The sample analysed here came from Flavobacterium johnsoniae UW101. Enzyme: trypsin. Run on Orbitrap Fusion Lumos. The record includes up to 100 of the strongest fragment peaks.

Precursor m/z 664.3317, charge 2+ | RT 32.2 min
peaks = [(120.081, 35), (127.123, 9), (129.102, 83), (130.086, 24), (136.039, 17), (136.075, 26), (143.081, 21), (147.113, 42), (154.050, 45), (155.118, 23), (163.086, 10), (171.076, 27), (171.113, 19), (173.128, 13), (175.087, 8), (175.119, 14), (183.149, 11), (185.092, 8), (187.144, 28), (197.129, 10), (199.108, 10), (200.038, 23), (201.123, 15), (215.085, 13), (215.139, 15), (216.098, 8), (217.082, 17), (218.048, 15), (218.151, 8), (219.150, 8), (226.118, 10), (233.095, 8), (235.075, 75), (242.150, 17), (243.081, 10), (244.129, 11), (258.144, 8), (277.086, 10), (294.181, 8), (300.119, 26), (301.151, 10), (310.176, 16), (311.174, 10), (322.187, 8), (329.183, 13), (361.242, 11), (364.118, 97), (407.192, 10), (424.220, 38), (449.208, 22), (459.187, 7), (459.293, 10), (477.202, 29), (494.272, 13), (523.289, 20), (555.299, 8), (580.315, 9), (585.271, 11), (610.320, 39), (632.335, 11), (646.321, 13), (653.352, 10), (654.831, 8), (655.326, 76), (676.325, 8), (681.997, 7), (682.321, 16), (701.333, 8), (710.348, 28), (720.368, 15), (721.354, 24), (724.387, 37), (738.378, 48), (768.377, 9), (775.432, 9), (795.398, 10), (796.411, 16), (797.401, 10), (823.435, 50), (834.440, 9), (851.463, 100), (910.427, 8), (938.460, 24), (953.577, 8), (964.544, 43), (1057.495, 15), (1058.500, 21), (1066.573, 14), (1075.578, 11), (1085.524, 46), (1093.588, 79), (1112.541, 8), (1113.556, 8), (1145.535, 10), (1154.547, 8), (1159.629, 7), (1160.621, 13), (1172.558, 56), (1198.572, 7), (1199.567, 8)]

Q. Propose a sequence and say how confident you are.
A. SM(ox)EIIQSVNYK (confidence 0.99)

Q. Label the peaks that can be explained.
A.
147.113	y1+
310.176	y2+
424.220	y3+
523.289	y4+
610.320	y5+
738.378	y6+
851.463	y7+
964.544	y8+
1093.588	y9+
235.075	b2+
364.118	b3+
477.202	b4+
129.102	y1-H2O+
130.086	y1-NH3+
407.192	y3-NH3+
720.368	y6-H2O+
721.354	y6-NH3+
834.440	y7-NH3+
1075.578	y9-H2O+
171.076	b2-CH4SO+
300.119	b3-CH4SO+
459.187	b4-H2O+
449.208	a4+
632.335	precursor-CH4SO++
655.326	precursor-H2O++
301.151	int. SVN
311.174	int. IQS-H2O
329.183	int. IQS
136.075	Imm-Y

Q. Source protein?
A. DUF2059 domain-containing protein (Fjoh_0501, A5FMN6), residues 77 to 87.

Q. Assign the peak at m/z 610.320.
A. Peak m/z 610.320 -> y5+: the last 5 residues (SVNYK), charge 1+.

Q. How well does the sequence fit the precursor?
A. Calculation gives m/z 664.3318, hence an error of -0.1 ppm.